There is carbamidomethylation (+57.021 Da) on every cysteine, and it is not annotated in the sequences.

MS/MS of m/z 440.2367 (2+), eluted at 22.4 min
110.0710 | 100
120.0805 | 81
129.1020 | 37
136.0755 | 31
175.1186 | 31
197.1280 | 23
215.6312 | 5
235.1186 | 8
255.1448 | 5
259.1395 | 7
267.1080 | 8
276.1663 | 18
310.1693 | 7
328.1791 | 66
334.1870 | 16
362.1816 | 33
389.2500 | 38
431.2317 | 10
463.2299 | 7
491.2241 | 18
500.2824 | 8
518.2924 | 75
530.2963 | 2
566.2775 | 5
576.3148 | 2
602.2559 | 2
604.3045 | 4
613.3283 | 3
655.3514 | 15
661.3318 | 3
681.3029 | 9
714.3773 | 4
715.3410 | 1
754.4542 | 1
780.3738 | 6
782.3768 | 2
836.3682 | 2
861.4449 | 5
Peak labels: 175.12 (y1+ +R); 276.17 (y2+ +T); 389.25 (y3+ +I); 518.29 (y4+ +E); 655.35 (y5+ +H); 328.18 (y5++); 362.18 (b3+ +[Gln->pyro-Glu]-QLH); 491.22 (b4+ +E); 604.30 (b5+ +I); 259.14 (y2-NH3+); 500.28 (y4-H2O+); 197.13 (a2+); 334.19 (a3+); 463.23 (a4+); 576.31 (a5+); 431.23 (parent-H2O++); 267.11 (internal-HE); 110.07 (Imm-H)
Putative peptide: [Gln->pyro-Glu]-QLHEITR
ID confidence: 0.99
Modified residues: cyclisation to pyroglutamate on the N-terminus; Chemical formula: C38H62N12O12; Calculated mass: 878.4610 Da; Error: -2.5 ppm; Matched intensity: 69%; Bond coverage: 5 of 6; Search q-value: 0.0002; From protein: Ubiquitin carboxyl-terminal hydrolase 24 (USP24, Q9UPU5); Residues: 638-644; Neutral mass: 878.459 Da

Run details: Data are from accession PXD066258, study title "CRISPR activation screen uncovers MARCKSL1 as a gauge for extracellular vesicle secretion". Origin (species): Homo sapiens. Proteins were subjected to digestion with trypsin. Fragmentation | HCD.